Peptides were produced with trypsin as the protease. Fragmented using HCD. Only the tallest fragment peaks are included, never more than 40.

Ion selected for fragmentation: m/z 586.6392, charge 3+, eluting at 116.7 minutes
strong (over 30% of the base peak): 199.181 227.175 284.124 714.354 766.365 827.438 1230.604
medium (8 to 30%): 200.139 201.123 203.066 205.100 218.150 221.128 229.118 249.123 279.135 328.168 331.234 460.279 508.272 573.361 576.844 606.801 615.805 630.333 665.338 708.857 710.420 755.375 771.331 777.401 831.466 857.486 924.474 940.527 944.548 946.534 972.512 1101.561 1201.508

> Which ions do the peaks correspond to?
mz,ion
218.15,y(2)
331.23,y(3)
460.28,y(4)
573.36,y(5)
710.42,y(6)
857.49,y(7)
972.51,y(8)
1101.56,y(9)
1230.60,y(10)
615.81,y(10)++
665.34,y(11)++
708.86,y(12)++
766.37,y(13)++
227.18,b(2)
200.14,y(2)-H2O
201.12,y(2)-NH3
606.80,y(10)-H2O++
199.18,a(2)
203.07,int(DS)
229.12,int(LD)

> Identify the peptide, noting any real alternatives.
LLDSVEQ[+0.9840]DFHLEIAK
Confidence: near certain
Alternative assignments: none found